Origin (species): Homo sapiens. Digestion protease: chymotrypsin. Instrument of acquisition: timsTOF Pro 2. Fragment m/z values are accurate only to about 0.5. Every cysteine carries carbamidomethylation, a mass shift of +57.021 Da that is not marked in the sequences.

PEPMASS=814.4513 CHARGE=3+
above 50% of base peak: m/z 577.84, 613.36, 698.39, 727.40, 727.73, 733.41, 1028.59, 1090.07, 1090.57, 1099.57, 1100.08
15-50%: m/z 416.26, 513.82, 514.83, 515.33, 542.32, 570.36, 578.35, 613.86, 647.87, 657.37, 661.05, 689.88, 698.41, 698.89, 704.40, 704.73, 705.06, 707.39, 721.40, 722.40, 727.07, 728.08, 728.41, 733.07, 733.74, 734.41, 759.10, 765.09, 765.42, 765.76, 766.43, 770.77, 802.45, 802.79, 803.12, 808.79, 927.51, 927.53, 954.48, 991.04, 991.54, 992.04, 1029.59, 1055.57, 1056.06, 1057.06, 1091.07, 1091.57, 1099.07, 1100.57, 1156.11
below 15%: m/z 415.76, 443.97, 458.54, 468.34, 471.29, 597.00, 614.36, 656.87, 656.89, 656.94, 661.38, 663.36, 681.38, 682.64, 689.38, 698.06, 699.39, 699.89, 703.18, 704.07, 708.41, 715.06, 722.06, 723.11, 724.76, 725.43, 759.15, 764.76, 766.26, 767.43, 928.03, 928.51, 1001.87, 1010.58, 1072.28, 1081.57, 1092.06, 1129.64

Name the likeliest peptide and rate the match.
SRVQVYPPVGAASTPTKLQESLL (almost certain)

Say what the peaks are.
415.76: b7++ or y7++
471.29: b4
570.36: b5
577.84: b11++
613.36: b12++
656.94: b13++
704.40: b20+++
707.39: b14++
733.41: b6
808.79: parent-H2O+++
991.04: b19++
1028.59: y9
1029.59: y9 isotope
1055.57: b20++ or a10
1099.07: b21++
1100.08: y21++
1129.64: y10

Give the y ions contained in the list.
y9, y10 and y21.

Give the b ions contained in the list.
b4, b5, b6, b11, b12, b13, b14, b19, b20 and b21.

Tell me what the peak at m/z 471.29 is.
Assignment for m/z 471.29: b4, i.e. the first 4 residues (SRVQ), charge 1+.

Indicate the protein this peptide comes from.
S-arrestin (SAG, P10523), residues 90 to 112.